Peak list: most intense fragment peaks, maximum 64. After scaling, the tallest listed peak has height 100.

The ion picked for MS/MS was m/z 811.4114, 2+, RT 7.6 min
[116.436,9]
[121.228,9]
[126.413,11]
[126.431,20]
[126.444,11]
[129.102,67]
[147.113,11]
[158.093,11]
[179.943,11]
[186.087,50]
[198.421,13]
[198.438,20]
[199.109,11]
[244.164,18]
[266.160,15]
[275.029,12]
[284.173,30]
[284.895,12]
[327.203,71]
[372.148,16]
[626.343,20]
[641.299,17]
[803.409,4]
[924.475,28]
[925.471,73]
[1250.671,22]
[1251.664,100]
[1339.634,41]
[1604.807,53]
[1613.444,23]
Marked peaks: 129.102 is y1-H2O; 147.113 is y1; 158.093 is a2; 186.087 is b2; 266.160 is y2-H2O; 284.173 is y2; 327.203 is internal PTK; 372.148 is b4; 924.475 is y8; 1250.671 is y11
Match: NAGEPTKPEVSEVHK
Confidence: 90%
Matched intensity: 40%
Source protein: PX domain-containing protein (SMACR_01604, A0A8S9A2C1)
Position in protein: 944-958
Taxon: Sordaria macrospora
Residues whose order the peaks leave open: N1-A2, G3-E4, P5-K7, P8-V13

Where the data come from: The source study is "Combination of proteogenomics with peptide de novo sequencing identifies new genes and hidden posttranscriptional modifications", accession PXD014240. Origin (species): Sordaria macrospora. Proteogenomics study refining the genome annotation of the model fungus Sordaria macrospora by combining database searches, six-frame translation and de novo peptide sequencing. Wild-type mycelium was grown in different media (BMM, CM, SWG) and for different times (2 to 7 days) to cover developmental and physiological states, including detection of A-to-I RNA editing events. Recorded for this sample: strain: R19027 (wild type); genotype: wild type; genome: PRJNA391581; material: mycelium; time: 7 days; medium: BMM liquid medium; method: trypsin digestion, pH 8. The proteins had been digested by trypsin.